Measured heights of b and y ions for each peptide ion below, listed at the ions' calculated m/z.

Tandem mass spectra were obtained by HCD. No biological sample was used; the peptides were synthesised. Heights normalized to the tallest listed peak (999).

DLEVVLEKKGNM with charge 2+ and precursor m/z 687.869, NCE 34
150.058, 375 [y1+]; 229.118, 759 [b2+]; 358.161, 999 [b3+]; 449.218, 260 [y4+]; 457.229, 291 [b4+]
459.758, 83 [y8++]; 556.322, 94 [b10++]; 573.813, 62 [y10++]; 577.313, 229 [y5+]; 613.343, 62 [b11++]
630.355, 42 [y11++]; 706.355, 187 [y6+]; 819.439, 343 [y7+]; 918.508, 343 [y8+]; 1017.576, 104 [y9+]

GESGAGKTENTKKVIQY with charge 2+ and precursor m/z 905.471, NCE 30
187.071, 83 [b2+]; 310.140, 375 [y2+]; 402.162, 83 [b5+]; 423.224, 166 [y3+]; 459.183, 42 [b6+]
587.278, 83 [b7+]; 644.828, 291 [b13++]; 650.387, 166 [y5+]; 676.383, 42 [y11++]; 688.326, 83 [b8+]
694.362, 666 [b14++]; 704.893, 125 [y12++]; 740.412, 42 [y13++]; 750.904, 958 [b15++]; 768.923, 83 [y14++]
778.482, 42 [y6+]; 812.439, 250 [y15++]; 814.934, 999 [b16++]; 817.369, 83 [b9+]; 931.412, 83 [b10+]
993.573, 42 [y8+]; 1032.459, 42 [b11+]; 1122.615, 42 [y9+]; 1160.554, 125 [b12+]; 1223.663, 125 [y10+]
1288.649, 125 [b13+]; 1387.718, 166 [b14+]; 1500.802, 166 [b15+]

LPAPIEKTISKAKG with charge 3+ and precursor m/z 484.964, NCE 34
204.134, 160 [y2+]; 211.144, 380 [b2+]; 275.171, 180 [y3+]; 282.181, 60 [b3+]; 352.719, 40 [y7++]
379.234, 40 [b4+]; 403.266, 150 [y4+]; 416.766, 40 [y8++]; 481.287, 60 [y9++]; 490.298, 170 [y5+]
492.318, 10 [b5+]; 537.830, 80 [y10++]; 586.356, 999 [y11++]; 603.382, 80 [y6+]; 621.874, 330 [y12++]
670.401, 220 [y13++]; 704.430, 170 [y7+]; 832.525, 100 [y8+]; 961.568, 130 [y9+]; 963.587, 20 [b9+]
1074.652, 50 [y10+]; 1171.704, 50 [y11+]

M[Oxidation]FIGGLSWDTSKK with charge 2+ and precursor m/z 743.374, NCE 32
147.113, 90 [y1+]; 275.208, 40 [y2+]; 295.111, 579 [b2+]; 362.240, 70 [y3+]; 408.195, 509 [b3+]
463.287, 150 [y4+]; 465.217, 20 [b4+]; 511.269, 20 [y9++]; 522.238, 30 [b5+]; 539.780, 40 [y10++]
578.314, 100 [y5+]; 596.322, 90 [y11++]; 635.322, 20 [b6+]; 669.856, 10 [y12++]; 764.394, 100 [y6+]
851.426, 230 [y7+]; 908.433, 10 [b8+]; 964.510, 80 [y8+]; 1021.531, 200 [y9+]; 1023.460, 40 [b9+]
1078.553, 999 [y10+]; 1191.637, 410 [y11+]; 1338.705, 50 [y12+]

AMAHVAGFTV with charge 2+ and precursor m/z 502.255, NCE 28
110.071, 20 [H immonium]; 118.086, 669 [y1+]; 203.085, 80 [b2+]; 219.134, 739 [y2+]; 274.122, 20 [b3+]
393.192, 20 [b8++]; 411.181, 200 [b4+]; 443.716, 150 [b9++]; 510.249, 350 [b5+]; 581.286, 260 [b6+]
638.308, 380 [b7+]; 785.376, 999 [b8+]; 801.425, 50 [y8+]; 886.424, 569 [b9+]

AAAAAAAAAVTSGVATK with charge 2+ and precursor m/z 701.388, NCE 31
143.081, 260 [b2+]; 147.113, 110 [y1+]; 214.119, 849 [b3+]; 248.160, 90 [y2+]; 285.156, 999 [b4+]
319.198, 230 [y3+]; 356.193, 999 [b5+]; 418.266, 60 [y4+]; 427.230, 879 [b6+]; 475.287, 180 [y5+]
498.267, 579 [b7+]; 562.320, 260 [y6+]; 569.304, 290 [b8+]; 640.341, 120 [b9+]; 663.367, 430 [y7+]
739.410, 40 [b10+]; 762.436, 440 [y8+]; 833.473, 649 [y9+]; 840.457, 20 [b11+]; 904.510, 739 [y10+]
975.547, 729 [y11+]; 1046.584, 609 [y12+]; 1117.621, 330 [y13+]; 1188.658, 80 [y14+]; 1259.695, 20 [y15+]

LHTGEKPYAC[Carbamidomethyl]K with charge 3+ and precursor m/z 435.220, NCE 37
147.113, 240 [y1+]; 251.150, 999 [b2+]; 271.126, 40 [y4++]; 307.143, 769 [y2+]; 319.652, 320 [y5++]
352.198, 80 [b3+]; 378.181, 569 [y3+]; 383.699, 40 [y6++]; 409.219, 20 [b4+]; 476.731, 30 [y8++]
527.255, 70 [y9++]; 538.262, 40 [b5+]; 541.244, 549 [y4+]; 638.297, 759 [y5+]; 766.392, 70 [y6+]
895.434, 10 [y7+]; 952.456, 40 [y8+]

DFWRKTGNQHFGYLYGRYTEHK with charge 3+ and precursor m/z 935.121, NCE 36
147.113, 555 [y1+]; 263.103, 55 [b2+]; 284.172, 527 [y2+]; 527.259, 55 [y8++]; 567.278, 83 [b9++]
605.283, 194 [b4+]; 635.807, 999 [b10++]; 709.342, 555 [b11++]; 733.378, 111 [b5+]; 737.852, 250 [b12++]
767.378, 139 [y12++]; 819.384, 333 [b13++]; 835.907, 111 [y13++]; 875.926, 166 [b14++]; 890.448, 333 [y7+]
891.447, 278 [b7+]; 957.458, 111 [b15++]; 1005.490, 139 [b8+]; 1053.511, 278 [y8+]; 1100.040, 83 [y18++]
1133.549, 222 [b9+]; 1145.551, 111 [b18++]; 1166.595, 250 [y9+]; 1329.125, 111 [b21++]; 1386.680, 333 [y11+]
1533.749, 111 [y12+]

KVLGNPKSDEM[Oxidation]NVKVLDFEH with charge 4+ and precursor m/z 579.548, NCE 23
156.077, 999 [y1+]; 696.674, 999 [y18+++]; 729.697, 999 [y19+++]; 789.859, 250 [y13++]

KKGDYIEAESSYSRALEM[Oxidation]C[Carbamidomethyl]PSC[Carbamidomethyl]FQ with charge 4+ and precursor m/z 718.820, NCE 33
129.102, 290 [b2++]; 147.076, 999 [y1+]; 257.197, 50 [b2+]; 294.145, 390 [y2+]; 353.200, 20 [b6++]
417.721, 40 [b7++]; 429.246, 80 [b4+]; 453.240, 60 [b8++]; 454.175, 40 [y3+]; 517.761, 70 [b9++]
561.277, 40 [b10++]; 562.609, 20 [b15+++]; 592.309, 50 [b5+]; 600.304, 20 [b16+++]; 604.793, 30 [b11++]
638.260, 70 [y5+]; 643.318, 30 [b17+++]; 686.325, 50 [b12++]; 692.330, 60 [b18+++]; 705.393, 80 [b6+]
729.841, 20 [b13++]; 807.892, 50 [b14++]; 834.436, 90 [b7+]; 843.410, 60 [b15++]; 899.952, 140 [b16++]
905.473, 40 [b8+]; 964.473, 170 [b17++]; 1034.515, 40 [b9+]; 1037.991, 190 [b18++]; 1118.006, 110 [b19++]
1210.049, 30 [b21++]